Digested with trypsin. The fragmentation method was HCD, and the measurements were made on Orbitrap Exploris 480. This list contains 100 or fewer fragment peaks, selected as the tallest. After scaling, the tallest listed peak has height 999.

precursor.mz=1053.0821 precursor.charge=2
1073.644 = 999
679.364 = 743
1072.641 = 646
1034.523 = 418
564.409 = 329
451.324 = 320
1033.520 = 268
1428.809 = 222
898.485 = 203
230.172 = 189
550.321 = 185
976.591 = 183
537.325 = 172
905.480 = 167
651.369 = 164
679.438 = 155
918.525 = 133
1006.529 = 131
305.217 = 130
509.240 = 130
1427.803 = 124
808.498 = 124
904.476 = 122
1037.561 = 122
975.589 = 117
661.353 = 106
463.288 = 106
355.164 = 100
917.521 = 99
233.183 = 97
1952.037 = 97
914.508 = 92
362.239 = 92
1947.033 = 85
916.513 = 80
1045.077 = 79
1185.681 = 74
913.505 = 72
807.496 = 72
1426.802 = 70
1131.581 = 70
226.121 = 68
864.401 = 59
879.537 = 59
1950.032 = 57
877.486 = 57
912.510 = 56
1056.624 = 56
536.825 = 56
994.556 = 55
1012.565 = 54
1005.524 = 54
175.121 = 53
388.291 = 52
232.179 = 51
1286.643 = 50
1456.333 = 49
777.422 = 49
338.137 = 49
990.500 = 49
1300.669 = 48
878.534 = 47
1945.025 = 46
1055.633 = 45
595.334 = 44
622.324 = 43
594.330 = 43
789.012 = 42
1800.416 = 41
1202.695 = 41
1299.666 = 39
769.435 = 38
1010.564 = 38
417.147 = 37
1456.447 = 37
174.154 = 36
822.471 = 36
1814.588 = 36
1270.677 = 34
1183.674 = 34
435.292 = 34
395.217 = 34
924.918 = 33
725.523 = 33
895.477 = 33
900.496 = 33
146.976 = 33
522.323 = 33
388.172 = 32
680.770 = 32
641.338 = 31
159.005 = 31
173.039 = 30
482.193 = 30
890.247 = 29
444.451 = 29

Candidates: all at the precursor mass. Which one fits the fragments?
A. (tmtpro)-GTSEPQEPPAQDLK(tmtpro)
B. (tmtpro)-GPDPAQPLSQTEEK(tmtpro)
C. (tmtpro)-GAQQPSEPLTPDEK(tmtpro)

A, which is (tmtpro)-GTSEPQEPPAQDLK(tmtpro).

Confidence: confident
Peak labels:
305.217 → tag ion
355.164 → EPQ internal
362.239 → b1
435.292 → a2
451.324 → y1
463.288 → b2
509.240 → PPAQD internal
522.323 → a3
536.825 → y7^2+
550.321 → b3
564.409 → y2
622.324 → PPAQDL internal
651.369 → a4
661.353 → b4-18
679.364 → b4
679.438 → y3
807.496 → y4
878.534 → y5
904.476 → b6
975.589 → y6
1005.524 → a7
1033.520 → b7
1072.641 → y7
1183.674 → y8-18
1426.802 → y10